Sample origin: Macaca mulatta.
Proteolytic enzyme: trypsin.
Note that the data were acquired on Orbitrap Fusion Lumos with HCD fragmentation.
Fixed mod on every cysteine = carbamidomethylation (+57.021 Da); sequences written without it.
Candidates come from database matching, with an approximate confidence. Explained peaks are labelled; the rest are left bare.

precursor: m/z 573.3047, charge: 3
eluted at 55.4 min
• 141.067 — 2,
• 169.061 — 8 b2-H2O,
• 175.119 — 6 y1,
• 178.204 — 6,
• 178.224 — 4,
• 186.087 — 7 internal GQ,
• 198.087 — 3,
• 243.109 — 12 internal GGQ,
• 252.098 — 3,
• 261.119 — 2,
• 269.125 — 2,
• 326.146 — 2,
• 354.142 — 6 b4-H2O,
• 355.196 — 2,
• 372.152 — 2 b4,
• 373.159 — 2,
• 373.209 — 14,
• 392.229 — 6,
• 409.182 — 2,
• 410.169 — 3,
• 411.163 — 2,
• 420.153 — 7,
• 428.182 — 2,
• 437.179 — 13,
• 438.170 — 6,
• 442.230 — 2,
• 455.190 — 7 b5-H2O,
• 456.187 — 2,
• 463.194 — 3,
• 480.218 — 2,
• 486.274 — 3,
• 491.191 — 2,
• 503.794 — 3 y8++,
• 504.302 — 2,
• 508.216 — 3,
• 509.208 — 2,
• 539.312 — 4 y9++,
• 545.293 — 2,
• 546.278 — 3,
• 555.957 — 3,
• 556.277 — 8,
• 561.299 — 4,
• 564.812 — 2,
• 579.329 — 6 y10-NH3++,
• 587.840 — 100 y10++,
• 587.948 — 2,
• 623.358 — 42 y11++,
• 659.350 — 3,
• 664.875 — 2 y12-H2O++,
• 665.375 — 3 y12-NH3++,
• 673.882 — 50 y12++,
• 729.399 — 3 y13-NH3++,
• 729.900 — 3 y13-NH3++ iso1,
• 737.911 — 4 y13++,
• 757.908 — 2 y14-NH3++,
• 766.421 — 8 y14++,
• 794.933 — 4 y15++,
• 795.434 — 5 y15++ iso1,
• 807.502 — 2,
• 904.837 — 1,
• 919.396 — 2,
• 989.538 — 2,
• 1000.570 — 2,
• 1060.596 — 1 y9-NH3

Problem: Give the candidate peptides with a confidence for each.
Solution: EGGQTAPASTRLFQVR
Assignment confidence: 99%
Also possible: none found

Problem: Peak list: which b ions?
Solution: b4.